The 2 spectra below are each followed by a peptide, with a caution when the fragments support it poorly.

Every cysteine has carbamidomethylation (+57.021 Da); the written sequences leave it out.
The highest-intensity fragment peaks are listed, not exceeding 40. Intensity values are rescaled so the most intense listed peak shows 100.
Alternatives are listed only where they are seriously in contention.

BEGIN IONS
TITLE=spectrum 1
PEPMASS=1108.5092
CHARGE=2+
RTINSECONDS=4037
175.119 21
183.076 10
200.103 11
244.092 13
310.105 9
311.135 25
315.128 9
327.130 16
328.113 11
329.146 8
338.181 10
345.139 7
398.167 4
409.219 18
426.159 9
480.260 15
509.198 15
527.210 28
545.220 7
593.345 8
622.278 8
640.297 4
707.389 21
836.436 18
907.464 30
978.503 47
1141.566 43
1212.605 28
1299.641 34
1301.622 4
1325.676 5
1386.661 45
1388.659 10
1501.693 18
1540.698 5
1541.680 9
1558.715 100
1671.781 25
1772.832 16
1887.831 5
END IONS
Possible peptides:
  Q(deam)AQDTLGEASAYASENLGAYR	low
  QAQ(deam)DTLGEASAYASENLGAYR	very low
These differ only in where the modification sits.
Ions assigned, assuming the first: 1558.715 (y15); 527.210 (b5-H2O); 311.135 (b3-H2O); 175.119 (y1); 1501.693 (y14); 409.219 (y3); 327.130 (internal QDT-H2O); 1772.832 (y17); 244.092 (internal QD); 200.103 (internal AQ); 183.076 (b2-H2O); 338.181 (y2); 315.128 (internal AQD); 1541.680 (y15-NH3); 426.159 (b4-H2O); 329.146 (b3); 545.220 (b5); 345.139 (internal QDT); 1540.698 (y15-H2O); 640.297 (b6-H2O); 1301.622 (y12)

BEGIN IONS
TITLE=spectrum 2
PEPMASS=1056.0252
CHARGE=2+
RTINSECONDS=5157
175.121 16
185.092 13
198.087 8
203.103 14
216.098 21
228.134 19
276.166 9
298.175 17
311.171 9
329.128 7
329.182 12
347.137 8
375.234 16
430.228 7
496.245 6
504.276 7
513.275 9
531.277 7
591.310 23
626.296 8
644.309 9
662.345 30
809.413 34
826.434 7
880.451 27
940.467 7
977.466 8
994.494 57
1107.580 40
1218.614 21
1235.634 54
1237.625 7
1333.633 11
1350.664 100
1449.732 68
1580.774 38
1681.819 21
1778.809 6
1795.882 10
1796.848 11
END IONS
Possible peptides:
  NTITTMVDQLNAFASEVTR	moderate
Ions assigned: 1350.664 (y12); 994.494 (y9); 1235.634 (y11); 1107.580 (y10); 1580.774 (y14); 809.413 (y7); 662.345 (y6); 880.451 (y8); 591.310 (y5); 1218.614 (y11-NH3); 216.098 (b2); 1681.819 (y15); 228.134 (internal LN); 175.121 (y1); 375.234 (y3); 203.103 (internal TT); 185.092 (internal TT-H2O); 329.182 (b3); 1333.633 (y12-NH3); 311.171 (b3-H2O); 276.166 (y2); 644.309 (b6-H2O); 198.087 (b2-H2O); 977.466 (y9-NH3); 430.228 (b4); 531.277 (b5); 504.276 (y4)

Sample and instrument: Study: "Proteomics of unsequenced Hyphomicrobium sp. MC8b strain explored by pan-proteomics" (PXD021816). The biological source of the sample is Hyphomicrobium sp. MC8b. Recorded for this sample: strain: MC8b; material: cells; medium: mineral minimal medium; time: exponential phase; genome: PRJEB40967. Cleaved with trypsin. The instrument was Q Exactive HF.